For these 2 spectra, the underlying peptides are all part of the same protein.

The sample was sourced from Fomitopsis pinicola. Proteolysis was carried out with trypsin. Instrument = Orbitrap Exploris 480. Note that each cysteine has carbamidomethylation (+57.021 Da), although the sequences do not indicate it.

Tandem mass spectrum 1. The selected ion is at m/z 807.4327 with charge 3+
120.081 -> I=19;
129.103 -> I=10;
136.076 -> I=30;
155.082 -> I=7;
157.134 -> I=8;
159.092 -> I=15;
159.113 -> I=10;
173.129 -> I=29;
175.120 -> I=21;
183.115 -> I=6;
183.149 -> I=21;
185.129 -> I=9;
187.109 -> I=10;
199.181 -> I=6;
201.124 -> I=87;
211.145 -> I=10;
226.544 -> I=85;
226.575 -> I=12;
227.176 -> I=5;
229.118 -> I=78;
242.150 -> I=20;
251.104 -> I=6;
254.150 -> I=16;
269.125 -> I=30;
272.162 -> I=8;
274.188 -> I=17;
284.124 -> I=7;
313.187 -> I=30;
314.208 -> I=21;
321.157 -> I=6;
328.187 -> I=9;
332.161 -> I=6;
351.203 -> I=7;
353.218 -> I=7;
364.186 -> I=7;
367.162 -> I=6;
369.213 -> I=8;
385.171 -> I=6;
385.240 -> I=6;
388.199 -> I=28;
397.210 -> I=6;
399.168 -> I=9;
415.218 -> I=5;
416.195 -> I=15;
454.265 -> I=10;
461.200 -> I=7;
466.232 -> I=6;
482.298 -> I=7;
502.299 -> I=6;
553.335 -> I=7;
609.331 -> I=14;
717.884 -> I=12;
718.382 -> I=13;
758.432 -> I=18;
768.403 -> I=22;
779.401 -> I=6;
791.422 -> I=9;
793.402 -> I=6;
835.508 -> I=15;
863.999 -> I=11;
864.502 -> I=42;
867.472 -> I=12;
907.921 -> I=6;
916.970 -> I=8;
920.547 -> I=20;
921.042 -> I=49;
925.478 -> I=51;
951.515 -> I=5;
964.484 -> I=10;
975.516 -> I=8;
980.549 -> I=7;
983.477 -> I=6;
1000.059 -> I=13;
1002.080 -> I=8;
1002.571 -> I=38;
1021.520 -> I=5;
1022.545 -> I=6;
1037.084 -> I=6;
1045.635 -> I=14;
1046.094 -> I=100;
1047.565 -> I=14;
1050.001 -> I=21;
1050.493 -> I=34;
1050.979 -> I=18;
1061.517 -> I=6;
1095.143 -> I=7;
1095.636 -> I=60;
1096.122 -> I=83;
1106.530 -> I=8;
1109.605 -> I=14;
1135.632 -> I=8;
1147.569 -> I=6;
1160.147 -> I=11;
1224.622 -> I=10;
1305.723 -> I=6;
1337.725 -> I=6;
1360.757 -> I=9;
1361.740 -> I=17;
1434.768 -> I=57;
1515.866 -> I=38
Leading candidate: SLLASVPGNFPIDELVHEVEVR (confidence 99%)
Assigned peaks:
- y1 +R, 175.120
- y2 +V, 274.188
- y4 +VE, 502.299
- y6 +HE, 768.403
- y7 +V, 867.472
- y8 +L, 980.549
- y9 +E, 1109.605
- y10 +D, 1224.622
- y11 +I, 1337.725
- y12 +P, 1434.768
- y12++, 717.884
- y13++ +F, 791.422
- y16++ +PGN, 925.478
- b2 +SL, 201.124
- b3 +L, 314.208
- b4 +A, 385.240
- y16-NH3++, 916.970
- b2-H2O, 183.115
- b5-H2O, 454.265
- b6-H2O, 553.335
- a2, 173.129
- VPG internal, 254.150
- PGN internal, 269.125
- LAS internal, 272.162
- VEV internal, 328.187
- PGNF internal, 416.195
- immonium F, 120.081
- y12++ isotope, 718.382

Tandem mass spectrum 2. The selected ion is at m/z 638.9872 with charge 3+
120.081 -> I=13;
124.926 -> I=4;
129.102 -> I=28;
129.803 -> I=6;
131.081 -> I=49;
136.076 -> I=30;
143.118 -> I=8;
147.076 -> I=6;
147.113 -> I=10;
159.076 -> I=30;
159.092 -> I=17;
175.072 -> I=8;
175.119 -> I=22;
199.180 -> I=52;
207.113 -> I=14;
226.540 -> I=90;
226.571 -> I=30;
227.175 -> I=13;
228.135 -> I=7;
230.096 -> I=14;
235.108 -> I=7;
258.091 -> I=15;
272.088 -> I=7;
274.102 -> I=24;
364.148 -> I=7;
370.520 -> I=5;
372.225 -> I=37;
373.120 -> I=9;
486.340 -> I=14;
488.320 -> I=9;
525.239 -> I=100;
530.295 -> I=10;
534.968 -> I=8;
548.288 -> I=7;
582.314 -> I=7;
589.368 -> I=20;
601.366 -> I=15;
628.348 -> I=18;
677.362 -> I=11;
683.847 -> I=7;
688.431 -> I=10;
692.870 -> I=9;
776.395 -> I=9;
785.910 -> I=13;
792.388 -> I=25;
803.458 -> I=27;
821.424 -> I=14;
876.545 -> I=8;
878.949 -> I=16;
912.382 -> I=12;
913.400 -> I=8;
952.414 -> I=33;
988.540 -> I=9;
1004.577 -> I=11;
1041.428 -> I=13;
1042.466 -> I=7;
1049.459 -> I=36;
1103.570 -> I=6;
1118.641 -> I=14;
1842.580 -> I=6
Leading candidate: SADAWEHNQFKDVIVR (confidence 99%)
Assigned peaks:
- y1 +R, 175.119
- y4 +VIV, 486.340
- y5 +D, 601.366
- y8 +QFK, 1004.577
- y9 +N, 1118.641
- y10++ +H, 628.348
- y11++ +E, 692.870
- y12++ +W, 785.910
- y13++ +A, 821.424
- y14++ +D, 878.949
- b2 +SA, 159.076
- b3 +D, 274.102
- a2, 131.081
- immonium F, 120.081
- immonium W, 159.092
Looks chimeric with: IIPCDFGTPGAK/2 at m/z 638.32, with y1 147.113, b2 227.175, y4 372.225, y6 530.295, y7 677.362, y8 792.388, y9 952.414

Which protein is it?
Clathrin heavy chain (FOMPIDRAFT_98027, S8FRR9, Fomitopsis schrenkii).